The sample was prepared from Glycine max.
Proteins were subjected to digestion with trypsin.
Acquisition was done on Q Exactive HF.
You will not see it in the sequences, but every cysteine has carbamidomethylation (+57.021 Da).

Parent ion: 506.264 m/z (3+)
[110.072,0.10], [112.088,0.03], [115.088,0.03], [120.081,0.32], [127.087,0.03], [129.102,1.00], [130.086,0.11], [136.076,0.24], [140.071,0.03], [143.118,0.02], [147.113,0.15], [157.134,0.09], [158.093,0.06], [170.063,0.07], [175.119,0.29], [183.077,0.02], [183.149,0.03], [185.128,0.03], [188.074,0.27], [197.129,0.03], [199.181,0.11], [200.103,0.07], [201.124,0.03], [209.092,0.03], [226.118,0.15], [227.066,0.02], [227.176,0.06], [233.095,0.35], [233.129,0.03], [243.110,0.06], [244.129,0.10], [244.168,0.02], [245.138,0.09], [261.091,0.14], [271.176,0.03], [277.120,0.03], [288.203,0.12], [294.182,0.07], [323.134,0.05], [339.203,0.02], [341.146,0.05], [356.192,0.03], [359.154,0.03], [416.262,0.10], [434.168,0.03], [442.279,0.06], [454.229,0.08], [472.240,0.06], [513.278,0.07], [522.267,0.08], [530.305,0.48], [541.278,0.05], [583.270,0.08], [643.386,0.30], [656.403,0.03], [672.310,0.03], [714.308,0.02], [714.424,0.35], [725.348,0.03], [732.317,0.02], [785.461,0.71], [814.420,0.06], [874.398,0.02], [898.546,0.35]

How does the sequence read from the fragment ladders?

The precursor sits at m/z 506.264 with charge 3+, so the neutral mass is 1515.770 Da.

y ladder (C-terminus first), start = water + proton (19.018):
y1 175.119: +156.101 = R
y2 288.203: +113.084 = L/I
y3 416.262: +128.059 = Q
y4 530.305: +114.043 = N
y5 643.386: +113.081 = L/I
y6 714.424: +71.038 = A
y7 785.461: +71.037 = A
y8 898.546: +113.085 = L/I
Step from the final y ion to the whole peptide (MH+): 618.23 = a stretch that the mass alone does not identify

With a proton (1.007) as the starting point, the b ladder from the N-terminus reads:
b2 261.091: +260.084 = a mass that would fit E + M
b 732.317: +471.226 = a stretch that the mass alone does not identify
b 874.398: +142.081 = a mass that would fit A + A

Between the cleavages of b 261.091 and y 898.546, by the precursor mass: 358.15 = a stretch that the mass alone does not identify

Putting the steps together: [260.084][358.15]LAALNQLR. This is not a full sequence. Any L could be I.

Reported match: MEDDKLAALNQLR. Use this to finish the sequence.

ME accounts for the 260.084 gap (calc. 260.083).
DDK accounts for the 358.15 gap (calc. 358.149).
Whole peptide: calculated 1515.772 Da, measured 1515.770.

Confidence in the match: very strong
Marked peaks: 785.46 y7, 530.31 y4, 233.10 a2, 898.55 y8, 714.42 y6, 643.39 y5, 175.12 y1, 261.09 b2, 288.20 y2, 244.13 internal DK, 416.26 y3, 157.13 internal LA-CO, 513.28 y4-NH3, 472.24 internal DDKL, 243.11 internal NQ, 158.09 y1-NH3, 359.15 internal DDK, 271.18 y2-NH3, 185.13 internal LA, 356.19 internal LNQ, 112.09 immonium R-NH3, 874.40 b8, 714.31 b6-H2O, 732.32 b6